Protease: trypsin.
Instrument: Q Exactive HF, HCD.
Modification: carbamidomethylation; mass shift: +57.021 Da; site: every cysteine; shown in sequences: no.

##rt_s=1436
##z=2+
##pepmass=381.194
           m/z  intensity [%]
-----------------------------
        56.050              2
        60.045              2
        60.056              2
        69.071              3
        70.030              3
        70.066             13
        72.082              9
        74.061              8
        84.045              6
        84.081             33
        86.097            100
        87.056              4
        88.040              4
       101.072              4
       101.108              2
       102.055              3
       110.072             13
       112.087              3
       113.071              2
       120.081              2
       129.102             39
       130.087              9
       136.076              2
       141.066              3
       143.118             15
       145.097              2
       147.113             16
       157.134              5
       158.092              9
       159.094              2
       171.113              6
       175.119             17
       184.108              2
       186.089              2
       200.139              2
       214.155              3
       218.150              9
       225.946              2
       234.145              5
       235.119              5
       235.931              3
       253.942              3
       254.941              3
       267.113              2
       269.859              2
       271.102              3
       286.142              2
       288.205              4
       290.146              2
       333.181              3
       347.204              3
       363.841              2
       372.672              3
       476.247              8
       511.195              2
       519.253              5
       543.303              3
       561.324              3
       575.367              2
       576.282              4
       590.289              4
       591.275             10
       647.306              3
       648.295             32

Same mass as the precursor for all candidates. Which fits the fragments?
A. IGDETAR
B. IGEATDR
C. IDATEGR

IGDETAR (A). Matched b and y ions stand at 7 for A, 5 for B and 2 for C.

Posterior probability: 0.95
Peaks accounted for: immonium T at 74.061; immonium E-H2O at 84.045; immonium L/I at 86.097; immonium D at 88.040; immonium E at 102.055; immonium R-NH3 at 112.087; a2 at 143.118; y1-NH3 at 158.092; y1-NH3 isotope at 159.094; b2 at 171.113; y1 at 175.119; b3 at 286.142; y3 at 347.204; y4 at 476.247; y5 at 591.275; y6 at 648.295